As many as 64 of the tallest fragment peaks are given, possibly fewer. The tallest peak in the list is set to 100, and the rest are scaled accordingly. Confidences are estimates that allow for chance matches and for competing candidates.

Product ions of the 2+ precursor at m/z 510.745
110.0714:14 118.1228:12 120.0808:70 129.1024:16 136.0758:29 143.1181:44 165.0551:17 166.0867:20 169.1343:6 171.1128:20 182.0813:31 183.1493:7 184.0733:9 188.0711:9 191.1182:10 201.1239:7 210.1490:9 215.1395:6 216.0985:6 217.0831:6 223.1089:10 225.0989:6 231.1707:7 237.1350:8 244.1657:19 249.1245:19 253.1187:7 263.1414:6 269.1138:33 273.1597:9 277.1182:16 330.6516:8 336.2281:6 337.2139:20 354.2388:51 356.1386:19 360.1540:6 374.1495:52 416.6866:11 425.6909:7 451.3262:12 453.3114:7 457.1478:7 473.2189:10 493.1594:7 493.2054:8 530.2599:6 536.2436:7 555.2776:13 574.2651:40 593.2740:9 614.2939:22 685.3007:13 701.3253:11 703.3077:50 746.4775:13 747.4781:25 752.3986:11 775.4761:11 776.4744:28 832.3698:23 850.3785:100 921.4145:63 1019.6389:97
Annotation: 850.38: y7+ | 120.08: immonium F | 921.41: y8+ | 374.15: y3+ | 703.31: y6+ | 143.12: a2+ | 574.27: y5+ | 832.37: y7-H2O+ | 171.11: b2+ | 249.12: internal-FE-CO | 356.14: y3-H2O+ | 277.12: internal-FE | 110.07: immonium H | 685.30: y6-H2O+ | 416.69: y7-H2O++ | 473.22: y4+ | 237.14: internal-VH | 201.12: internal-TV | 425.69: y7++ | 530.26: b5-H2O+ | 225.10: internal-HS
Candidate sequences:
1. VAFETVHSM [99%]
Modified residues: none
Elemental formula: C45H69N11O14S
Theoretical neutral mass: 1019.4746 Da
Stretches of unproven order: H7-M9

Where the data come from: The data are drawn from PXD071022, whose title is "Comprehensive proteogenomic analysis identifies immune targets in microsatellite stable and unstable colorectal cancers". Organism: Homo sapiens. Sample details: material: primary tumor tissue (sigmoid colon); clinical group: colon adenocarcinoma; extract: HLA class I peptides (W6/32 immunoprecipitation). A protease was not used on the sample before the peptides were measured. Instrument: Orbitrap Ascend.